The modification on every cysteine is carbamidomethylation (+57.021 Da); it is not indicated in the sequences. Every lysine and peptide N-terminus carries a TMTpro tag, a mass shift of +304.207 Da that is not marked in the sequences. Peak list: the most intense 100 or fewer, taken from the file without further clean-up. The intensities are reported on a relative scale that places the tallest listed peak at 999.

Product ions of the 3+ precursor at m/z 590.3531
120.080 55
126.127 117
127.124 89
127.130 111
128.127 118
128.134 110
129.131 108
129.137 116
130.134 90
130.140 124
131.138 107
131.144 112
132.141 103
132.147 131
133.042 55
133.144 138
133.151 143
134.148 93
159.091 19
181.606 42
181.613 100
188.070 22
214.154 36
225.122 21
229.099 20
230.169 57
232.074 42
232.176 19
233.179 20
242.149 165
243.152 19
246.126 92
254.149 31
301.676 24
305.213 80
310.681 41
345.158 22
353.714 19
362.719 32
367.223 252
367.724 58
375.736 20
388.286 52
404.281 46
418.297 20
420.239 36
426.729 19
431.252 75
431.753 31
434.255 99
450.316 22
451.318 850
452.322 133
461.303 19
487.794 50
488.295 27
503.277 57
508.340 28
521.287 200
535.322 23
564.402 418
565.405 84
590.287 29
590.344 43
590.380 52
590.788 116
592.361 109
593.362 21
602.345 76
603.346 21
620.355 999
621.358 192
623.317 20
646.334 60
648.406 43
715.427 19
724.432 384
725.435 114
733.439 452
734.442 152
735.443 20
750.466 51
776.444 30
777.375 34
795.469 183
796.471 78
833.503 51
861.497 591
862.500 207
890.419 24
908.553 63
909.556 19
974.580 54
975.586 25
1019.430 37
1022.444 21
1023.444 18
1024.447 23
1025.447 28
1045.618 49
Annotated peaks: 451.318 is y1 +K, 564.402 is y2 +L, 724.432 is y3 +C, 362.719 is y3²⁺, 795.469 is y4 +A, 908.553 is y5 +L, 434.255 is b1 +E, 521.287 is b2 +S, 620.355 is b3 +V, 733.439 is b4 +L, 861.497 is b5 +Q, 974.580 is b6 +L, 1045.618 is b7 +A, 503.277 is b2-H2O, 602.345 is b3-H2O, 715.427 is b4-H2O, 592.361 is a3, 833.503 is a5, 214.154 is LQ-CO internal, 232.074 is AC internal, 242.149 is LQ internal, 345.158 is LAC internal, 133.042 is immonium C(cam), 305.213 is whole tag, 126.127 is tag reporter, 127.124 is tag reporter, 127.130 is tag reporter, 128.127 is tag reporter, 128.134 is tag reporter, 129.131 is tag reporter, 129.137 is tag reporter, 130.134 is tag reporter, 130.140 is tag reporter, 131.138 is tag reporter, 131.144 is tag reporter, 132.141 is tag reporter, 132.147 is tag reporter, 133.144 is tag reporter, 133.151 is tag reporter, 134.148 is tag reporter, 243.152 is LQ internal+i, 452.322 is y1+i, 565.405 is y2+i, 593.362 is a3+i, 603.346 is b3-H2O+i, 621.358 is b3+i, 725.435 is y3+i, 734.442 is b4+i, 735.443 is b4+2i, 796.471 is y4+i, 862.500 is b5+i, 909.556 is y5+i, 975.586 is b6+i
Best candidate: ESVLQLACLK, probability 99%
Modifications: only the fixed ones
Elemental formula: C66[13C]14H139N15[15N]4O22S
Calculated monoisotopic mass: 1768.0414 Da
Precursor mass error: -2.2 ppm
Intensity explained: 80%
Backbone bonds with an ion: 9 of 9
Protein's organism: Homo sapiens
Measured neutral mass: 1768.037 Da

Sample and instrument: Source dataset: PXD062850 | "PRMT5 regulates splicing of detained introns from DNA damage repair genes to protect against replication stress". Sample organism: Homo sapiens. Experimental condition: material: Merkel cell carcinoma cells. The peptides come from proteins digested with trypsin. Peptides were fragmented with HCD and the spectra were recorded on Orbitrap Eclipse.